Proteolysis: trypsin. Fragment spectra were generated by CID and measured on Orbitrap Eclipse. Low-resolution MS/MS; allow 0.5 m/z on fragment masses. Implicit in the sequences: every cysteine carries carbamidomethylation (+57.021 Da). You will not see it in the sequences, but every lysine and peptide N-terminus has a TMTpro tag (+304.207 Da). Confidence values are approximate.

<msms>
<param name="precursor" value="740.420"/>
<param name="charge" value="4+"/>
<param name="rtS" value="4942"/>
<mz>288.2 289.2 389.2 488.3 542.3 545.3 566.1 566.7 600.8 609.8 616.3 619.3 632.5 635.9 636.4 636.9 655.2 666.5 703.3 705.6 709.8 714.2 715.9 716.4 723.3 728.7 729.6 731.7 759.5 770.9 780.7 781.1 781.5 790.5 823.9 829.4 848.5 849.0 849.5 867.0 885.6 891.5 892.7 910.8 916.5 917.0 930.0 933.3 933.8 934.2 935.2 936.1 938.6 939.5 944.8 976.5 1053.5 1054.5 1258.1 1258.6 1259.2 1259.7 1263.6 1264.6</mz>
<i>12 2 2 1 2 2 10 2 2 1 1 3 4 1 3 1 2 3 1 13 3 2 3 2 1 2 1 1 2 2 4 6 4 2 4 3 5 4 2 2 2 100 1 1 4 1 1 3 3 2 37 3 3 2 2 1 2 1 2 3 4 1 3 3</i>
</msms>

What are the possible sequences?
GRGELVFTVKPLGYVDESDIR (confidence 99%)

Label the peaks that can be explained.
b_19^3+ (891.5), y_2 (288.2), y_12^3+ or b_10^3+ (566.1), b_6 (916.5), y_11 (1263.6), y_5 (619.3), y_11 iso1 (1264.6)

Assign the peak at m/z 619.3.
The annotation at m/z 619.3 is y_5, which stands for the last 5 residues (ESDIR), charge 1+.

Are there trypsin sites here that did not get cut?
Yes, 1; the enzyme did not cut after R2.

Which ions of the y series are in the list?
y2, y5 and y11.

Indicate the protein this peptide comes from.
phospholipase C (KY5_5660, A0A291QGJ5), residues 636 to 656.